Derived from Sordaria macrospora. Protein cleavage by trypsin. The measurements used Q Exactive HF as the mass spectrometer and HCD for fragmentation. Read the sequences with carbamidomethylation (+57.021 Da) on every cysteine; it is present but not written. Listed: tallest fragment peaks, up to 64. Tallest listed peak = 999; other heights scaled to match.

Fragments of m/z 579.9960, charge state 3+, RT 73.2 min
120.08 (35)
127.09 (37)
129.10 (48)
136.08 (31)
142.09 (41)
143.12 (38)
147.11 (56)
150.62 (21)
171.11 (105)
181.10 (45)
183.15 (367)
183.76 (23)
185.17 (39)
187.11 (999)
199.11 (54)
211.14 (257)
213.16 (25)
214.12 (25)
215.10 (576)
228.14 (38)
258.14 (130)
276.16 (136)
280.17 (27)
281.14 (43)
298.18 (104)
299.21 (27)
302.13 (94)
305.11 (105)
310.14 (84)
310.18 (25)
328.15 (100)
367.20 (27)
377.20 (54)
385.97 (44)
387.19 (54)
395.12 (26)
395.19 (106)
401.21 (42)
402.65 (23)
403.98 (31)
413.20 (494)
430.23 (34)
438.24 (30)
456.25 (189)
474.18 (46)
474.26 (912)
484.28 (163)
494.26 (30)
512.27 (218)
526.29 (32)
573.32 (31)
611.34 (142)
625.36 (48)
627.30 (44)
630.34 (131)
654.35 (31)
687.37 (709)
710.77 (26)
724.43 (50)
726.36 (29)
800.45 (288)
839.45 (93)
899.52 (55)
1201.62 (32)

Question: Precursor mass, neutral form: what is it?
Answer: Taking the proton mass 1.00728 off the m/z and then multiplying by 3 gives 1736.966 Da.

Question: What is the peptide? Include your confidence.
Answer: DVLPLSDVVIGGVPTEK
Conf.: 98%

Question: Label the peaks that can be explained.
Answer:
- 147.11: y1
- 276.16: y2
- 377.20: y3
- 474.26: y4
- 573.32: y5
- 630.34: y6
- 687.37: y7
- 800.45: y8
- 899.52: y9
- 215.10: b2
- 625.36: b6
- 839.45: b8
- 129.10: y1-H2O
- 258.14: y2-H2O
- 456.25: y4-H2O
- 310.18: b3-H2O
- 187.11: a2
- 143.12: IG-CO internal
- 171.11: IG internal
- 181.10: PT-H2O internal
- 183.15: LP-CO internal
- 185.17: VL-CO internal
- 199.11: PT internal
- 211.14: LP internal
- 213.16: VL internal
- 214.12: GGV internal
- 228.14: IGG internal
- 280.17: PLS-H2O internal
- 298.18: PLS internal
- 302.13: SDV internal
- 310.14: PTE-H2O internal
- 328.15: PTE internal
- 413.20: PLSD internal
- 512.27: PLSDV internal
- 611.34: PLSDVV internal

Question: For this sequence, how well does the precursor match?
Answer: Taking 579.9926 as the calculated m/z, the error equals +5.8 ppm.

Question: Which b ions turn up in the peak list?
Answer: b2, b6 and b8.

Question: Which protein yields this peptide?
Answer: Methylenetetrahydrofolate dehydrogenase [NAD(+)] (SMACR_00239, A0A8S9A912), residues 288 to 304.

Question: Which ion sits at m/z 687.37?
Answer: mz=687.37; ion=y7; description=the last 7 residues (GGVPTEK), charge 1+